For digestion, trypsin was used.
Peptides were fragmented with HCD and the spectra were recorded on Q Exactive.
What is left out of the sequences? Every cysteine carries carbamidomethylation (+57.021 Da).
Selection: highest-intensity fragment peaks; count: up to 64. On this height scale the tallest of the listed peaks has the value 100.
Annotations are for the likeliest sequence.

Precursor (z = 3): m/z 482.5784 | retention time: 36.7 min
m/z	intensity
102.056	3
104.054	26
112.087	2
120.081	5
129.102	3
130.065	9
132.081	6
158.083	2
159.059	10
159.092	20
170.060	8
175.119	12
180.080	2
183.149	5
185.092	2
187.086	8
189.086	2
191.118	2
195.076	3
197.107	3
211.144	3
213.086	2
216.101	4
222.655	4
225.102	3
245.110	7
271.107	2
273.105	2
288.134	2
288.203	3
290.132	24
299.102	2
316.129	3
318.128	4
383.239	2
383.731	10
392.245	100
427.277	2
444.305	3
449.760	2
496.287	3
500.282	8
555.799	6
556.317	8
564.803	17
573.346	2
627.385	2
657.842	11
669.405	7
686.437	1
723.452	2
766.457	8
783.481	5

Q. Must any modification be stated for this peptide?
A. No modification to report.

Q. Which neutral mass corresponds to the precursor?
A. Take the m/z, subtract 1.00728, multiply what remains by 3, and you get 1444.713 Da.

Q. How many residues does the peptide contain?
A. It has 11 residues.

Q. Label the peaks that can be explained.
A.
175.119 → y1 +R
288.203 → y2 +I
444.305 → y3 +R
222.655 → y3^2
573.346 → y4 +E
783.481 → y6 +PL
392.245 → y6^2
449.760 → y7^2 +D
500.282 → y8^2 +T
564.803 → y9^2 +E
657.842 → y10^2 +W
318.128 → b2 +MW
427.277 → y3-NH3
556.317 → y4-NH3
669.405 → y5-NH3
766.457 → y6-NH3
383.239 → y6-H2O^2
383.731 → y6-NH3^2
555.799 → y9-H2O^2
290.132 → a2
183.149 → internal PL-CO
185.092 → internal DP-CO
211.144 → internal PL
213.086 → internal DP
288.134 → internal WE-CO
316.129 → internal WE
496.287 → internal PLER
102.056 → E immonium
104.054 → M immonium
112.087 → R-NH3 immonium
159.092 → W immonium

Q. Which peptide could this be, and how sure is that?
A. MWETDPLERIR (prob. 0.99)